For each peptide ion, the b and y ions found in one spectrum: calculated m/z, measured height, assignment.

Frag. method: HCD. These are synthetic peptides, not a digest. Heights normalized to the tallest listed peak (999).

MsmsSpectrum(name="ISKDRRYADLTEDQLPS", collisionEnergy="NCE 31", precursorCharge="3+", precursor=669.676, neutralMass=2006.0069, mzs=[203.103, 316.187, 553.291, 609.833, 660.357, 724.878, 782.392, 846.421, 902.963, 903.953], intensities=[999, 30, 100, 10, 20, 70, 430, 569, 420, 200], assignment=["y(2)+", "y(3)+", "b(9)++", "b(10)++", "b(11)++", "b(12)++", "y(13)++", "b(14)++", "b(15)++", "y(15)++"])

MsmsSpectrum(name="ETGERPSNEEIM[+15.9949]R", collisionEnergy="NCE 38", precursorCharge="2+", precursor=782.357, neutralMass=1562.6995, mzs=[175.119, 231.098, 288.119, 322.154, 417.162, 435.238, 496.229, 500.720, 564.281, 565.241, 573.263, 574.280, 670.315, 693.324, 717.836, 757.348, 871.390, 991.451, 1000.433, 1129.476, 1242.560], intensities=[999, 100, 80, 20, 20, 100, 60, 20, 20, 140, 559, 140, 80, 60, 160, 40, 160, 240, 500, 999, 200], assignment=["y(1)+", "b(2)+", "b(3)+", "y(2)+", "b(4)+", "y(3)+", "y(8)++", "b(9)++", "y(4)+", "b(10)++", "b(5)+", "y(9)++", "b(6)+", "y(5)+", "y(12)++", "b(7)+", "b(8)+", "y(8)+", "b(9)+", "b(10)+", "b(11)+"])

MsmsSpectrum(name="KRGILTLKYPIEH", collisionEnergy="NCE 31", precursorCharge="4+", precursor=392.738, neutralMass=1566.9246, mzs=[156.077, 228.158, 248.132, 284.700, 285.119, 285.203, 329.663, 335.224, 342.225, 358.566, 391.766, 393.711, 398.203, 450.253, 455.309, 455.813, 495.256, 500.777, 537.345, 568.393, 658.320, 669.441, 782.525, 786.414], intensities=[789, 16, 660, 64, 500, 48, 81, 48, 32, 32, 48, 81, 258, 81, 113, 113, 999, 145, 64, 81, 226, 97, 274, 97], assignment=["y(1)+", "b(4)++", "y(4)++", "b(5)++", "y(2)+", "b(2)+", "y(5)++", "b(6)++", "b(3)+", "b(9)+++", "b(7)++", "y(6)++", "y(3)+", "y(7)++", "b(4)+", "b(8)++", "y(4)+", "y(8)++", "b(9)++", "b(5)+", "y(5)+", "b(6)+", "b(7)+", "y(6)+"])

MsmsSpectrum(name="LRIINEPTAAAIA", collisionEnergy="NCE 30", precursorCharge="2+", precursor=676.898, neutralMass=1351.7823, mzs=[203.139, 270.192, 274.176, 383.277, 418.753, 469.277, 496.361, 504.795, 540.314, 575.833, 610.404, 614.351, 632.375, 739.446, 937.547, 1008.584, 1079.621, 1150.658], intensities=[260, 10, 30, 10, 20, 120, 40, 300, 629, 210, 60, 20, 10, 190, 80, 140, 240, 999], assignment=["y(2)+", "b(2)+", "y(3)+", "b(3)+", "b(7)++", "b(8)++", "b(4)+", "b(9)++", "b(10)++", "b(11)++", "b(5)+", "y(7)+", "b(12)++", "b(6)+", "b(8)+", "b(9)+", "b(10)+", "b(11)+"])

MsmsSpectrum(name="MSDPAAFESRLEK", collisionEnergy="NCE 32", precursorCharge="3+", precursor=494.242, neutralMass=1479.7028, mzs=[147.113, 219.080, 276.155, 316.690, 334.107, 389.239, 454.745, 490.264, 525.783, 545.341, 574.309, 631.822, 632.373, 675.338, 761.415, 908.484, 979.521, 1050.558, 1147.611], intensities=[80, 90, 20, 20, 50, 10, 50, 100, 110, 10, 999, 130, 130, 220, 170, 290, 280, 140, 30], assignment=["y(1)+", "b(2)+", "y(2)+", "y(5)++", "b(3)+", "y(3)+", "y(7)++", "y(8)++", "y(9)++", "y(4)+", "y(10)++", "y(11)++", "y(5)+", "y(12)++", "y(6)+", "y(7)+", "y(8)+", "y(9)+", "y(10)+"])